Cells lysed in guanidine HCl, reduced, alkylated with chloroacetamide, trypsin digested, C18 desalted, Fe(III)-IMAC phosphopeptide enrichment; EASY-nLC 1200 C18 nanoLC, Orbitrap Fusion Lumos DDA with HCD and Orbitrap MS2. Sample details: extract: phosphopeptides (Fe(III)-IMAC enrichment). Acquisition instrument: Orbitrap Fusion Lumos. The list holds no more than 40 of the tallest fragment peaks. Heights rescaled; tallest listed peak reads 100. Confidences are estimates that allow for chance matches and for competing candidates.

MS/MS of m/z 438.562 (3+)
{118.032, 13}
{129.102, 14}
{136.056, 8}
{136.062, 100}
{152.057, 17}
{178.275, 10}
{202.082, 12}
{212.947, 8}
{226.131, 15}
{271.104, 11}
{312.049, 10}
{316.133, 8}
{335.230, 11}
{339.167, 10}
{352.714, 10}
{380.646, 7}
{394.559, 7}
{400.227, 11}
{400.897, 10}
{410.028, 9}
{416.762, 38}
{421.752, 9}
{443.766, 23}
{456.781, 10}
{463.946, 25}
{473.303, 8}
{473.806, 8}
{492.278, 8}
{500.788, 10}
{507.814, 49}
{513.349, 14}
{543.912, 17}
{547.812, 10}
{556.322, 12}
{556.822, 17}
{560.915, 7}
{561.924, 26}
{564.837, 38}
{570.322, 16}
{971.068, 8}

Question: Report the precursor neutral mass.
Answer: The calculation (m/z − 1.00728) × 3 returns 1312.664 Da.

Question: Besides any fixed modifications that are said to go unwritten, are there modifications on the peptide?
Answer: Yes. Mods: phosphorylation on S3.

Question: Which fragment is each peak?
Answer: 513.349 -> y4, 335.230 -> y5++ +R, 416.762 -> y6++ +Y, 473.303 -> y7++ +I, 202.082 -> b2 +SN, 129.102 -> y1-H2O, 507.814 -> y8-H3PO4++, 564.837 -> y9-H3PO4++, 271.104 -> b3-H3PO4, 473.806 -> y7++ 13C

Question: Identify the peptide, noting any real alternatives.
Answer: SNS[Phospho]IYRPIRK (secure)

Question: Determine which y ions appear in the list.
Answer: y4, y5, y6 and y7.

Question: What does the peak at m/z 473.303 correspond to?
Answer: That's y7++ at m/z 473.303, in other words the last 7 residues (IYRPIRK), charge 2+.